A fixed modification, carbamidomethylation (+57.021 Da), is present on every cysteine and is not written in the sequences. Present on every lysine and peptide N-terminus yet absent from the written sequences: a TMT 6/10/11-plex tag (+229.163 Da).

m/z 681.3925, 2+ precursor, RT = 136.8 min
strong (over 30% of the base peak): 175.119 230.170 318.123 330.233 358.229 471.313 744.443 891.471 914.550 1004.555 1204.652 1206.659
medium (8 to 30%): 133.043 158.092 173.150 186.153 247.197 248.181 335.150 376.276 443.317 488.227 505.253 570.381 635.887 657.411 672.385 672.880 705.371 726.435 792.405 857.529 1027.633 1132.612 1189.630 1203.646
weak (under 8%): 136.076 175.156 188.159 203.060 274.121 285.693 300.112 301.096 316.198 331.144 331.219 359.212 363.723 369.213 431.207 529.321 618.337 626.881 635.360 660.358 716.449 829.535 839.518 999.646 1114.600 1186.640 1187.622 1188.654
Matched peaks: y1+ +R = 175.119, y2+ +C = 335.150, y4+ +GL = 505.253, y5+ +I = 618.337, y6+ +S = 705.371, y7+ +S = 792.405, y8+ +V = 891.471, y9+ +I = 1004.555, b1+ +Q = 358.229, b2+ +I = 471.313, b3+ +V = 570.381, b4+ +S = 657.411, b5+ +S = 744.443, b6+ +I = 857.529, b7+ +G = 914.550, b8+ +L = 1027.633, y1-NH3+ = 158.092, y2-NH3+ = 318.123, y3-NH3+ = 431.207, y4-NH3+ = 488.227, b5-H2O+ = 726.435, b6-H2O+ = 839.518, a1+ = 330.233, a2+ = 443.317, a5+ = 716.449, a6+ = 829.535, a8+ = 999.646, precursor-H2O++ = 672.385, precursor-NH3++ = 672.880, internal LC = 274.121, internal GLC = 331.144, imm C(cam) = 133.043, whole tag = 230.170
First choice: QIVSSIGLCR, near certain
Formula: C55[13C]4H105N16[15N]O17S | Calculated monoisotopic mass: 1360.7700 Da | Precursor mass error: +0.4 ppm | Intensity explained: 71% | Bond coverage: 9 of 9 | Protein: Nephronectin (NPNT, Q6UXI9) | Location: 28-37 | Species: Homo sapiens | Neutral mass: 1360.770 Da | Residues whose order the peaks leave open: none

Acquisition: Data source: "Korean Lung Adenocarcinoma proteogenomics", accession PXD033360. organism=Homo sapiens. Sample conditions: material: lung tissue; clinical group: never-smoker lung adenocarcinoma without EGFR or ALK alteration; extract: tryptic peptides, high-pH reversed-phase fraction, global proteome; fraction: 17. The digest was prepared with trypsin. Instrument used: Q Exactive. Fragmentation used: HCD.